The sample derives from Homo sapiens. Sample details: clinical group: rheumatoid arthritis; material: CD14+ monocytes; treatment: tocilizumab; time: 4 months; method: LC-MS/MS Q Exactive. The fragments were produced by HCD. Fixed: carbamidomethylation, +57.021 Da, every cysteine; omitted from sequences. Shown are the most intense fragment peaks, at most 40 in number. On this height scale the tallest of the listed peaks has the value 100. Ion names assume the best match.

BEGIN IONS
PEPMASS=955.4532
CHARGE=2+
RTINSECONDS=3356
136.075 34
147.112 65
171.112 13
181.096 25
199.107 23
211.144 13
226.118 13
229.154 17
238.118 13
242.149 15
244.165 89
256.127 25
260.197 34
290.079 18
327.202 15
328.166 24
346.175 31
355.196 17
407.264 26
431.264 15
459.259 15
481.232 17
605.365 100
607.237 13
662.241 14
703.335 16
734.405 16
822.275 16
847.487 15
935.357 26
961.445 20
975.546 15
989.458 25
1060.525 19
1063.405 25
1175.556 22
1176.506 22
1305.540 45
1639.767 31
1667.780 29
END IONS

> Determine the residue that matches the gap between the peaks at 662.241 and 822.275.
The interval measures 160.034 and matches cysteine (C) with carbamidomethylation, residue mass 160.031.

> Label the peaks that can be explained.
{"147.112": "y1", "260.197": "y2", "407.264": "y3", "605.365": "y5", "734.405": "y6", "847.487": "y7", "975.546": "y8", "662.241": "b5", "822.275": "b6", "935.357": "b7", "1063.405": "b8", "1176.506": "b9", "1305.540": "b10", "226.118": "b2-H2O", "171.112": "internal PT-CO", "181.096": "internal PT-H2O", "199.107": "internal PT", "242.149": "internal IQ", "290.079": "internal CE", "328.166": "internal PTF-H2O", "346.175": "internal PTF", "459.259": "internal PTFI"}

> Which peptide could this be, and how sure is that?
KDCEECIQLEPTFIK (confidence 99%)

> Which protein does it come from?
Stress-induced-phosphoprotein 1 (STIP1, P31948), residues 415 to 429.